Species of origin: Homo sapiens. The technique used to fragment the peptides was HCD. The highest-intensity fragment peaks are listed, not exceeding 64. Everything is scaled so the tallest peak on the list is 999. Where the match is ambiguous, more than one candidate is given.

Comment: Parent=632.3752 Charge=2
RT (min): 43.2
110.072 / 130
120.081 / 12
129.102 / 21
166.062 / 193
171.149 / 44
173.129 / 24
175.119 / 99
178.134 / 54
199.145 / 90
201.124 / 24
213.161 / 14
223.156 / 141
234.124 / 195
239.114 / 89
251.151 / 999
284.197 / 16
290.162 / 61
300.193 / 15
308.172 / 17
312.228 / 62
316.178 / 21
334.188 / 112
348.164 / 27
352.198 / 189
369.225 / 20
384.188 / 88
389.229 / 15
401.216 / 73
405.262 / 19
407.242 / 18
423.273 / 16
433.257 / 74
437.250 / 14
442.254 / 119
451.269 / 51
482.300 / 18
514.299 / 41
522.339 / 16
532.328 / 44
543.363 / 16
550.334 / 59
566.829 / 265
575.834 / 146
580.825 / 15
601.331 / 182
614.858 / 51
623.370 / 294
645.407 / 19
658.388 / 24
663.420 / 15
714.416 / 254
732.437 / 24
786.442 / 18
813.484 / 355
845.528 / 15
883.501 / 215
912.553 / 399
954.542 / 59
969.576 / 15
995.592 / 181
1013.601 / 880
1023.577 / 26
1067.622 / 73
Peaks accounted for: [(110.072, "Imm-H"), (171.149, "int(VV-CO)"), (173.129, "int(TV-CO)"), (175.119, "y(1)"), (199.145, "int(VV)"), (201.124, "int(TV)"), (213.161, "int(VL)"), (223.156, "a(2)"), (239.114, "int(HT)"), (251.151, "b(2)"), (300.193, "int(TVV)"), (312.228, "int(VVL)"), (334.188, "b(3)-H2O"), (352.198, "b(3)"), (384.188, "y(3)-NH3"), (401.216, "y(3)"), (407.242, "y(7)++"), (423.273, "a(4)"), (433.257, "b(4)-H2O"), (437.250, "int(HTVV)"), (451.269, "b(4)"), (514.299, "y(4)"), (522.339, "a(5)"), (532.328, "b(5)-H2O"), (550.334, "b(5)"), (566.829, "y(10)-H2O++"), (575.834, "y(10)++"), (601.331, "y(5)"), (623.370, "p-H2O++"), (645.407, "b(6)-H2O"), (663.420, "b(6)"), (714.416, "y(6)"), (732.437, "b(7)-H2O"), (813.484, "y(7)"), (845.528, "b(8)-H2O"), (912.553, "y(8)"), (995.592, "y(9)-H2O"), (1013.601, "y(9)")]
Ranked matches:
- LHTVVLSLPER (firm, 99%)
Calculated mass: 1262.7347 Da; Precursor error: +0.9 ppm; Share of listed intensity explained: 81%; Source protein: Cerebral cavernous malformations 2 protein (CCM2, Q9BSQ5); Taxon: Homo sapiens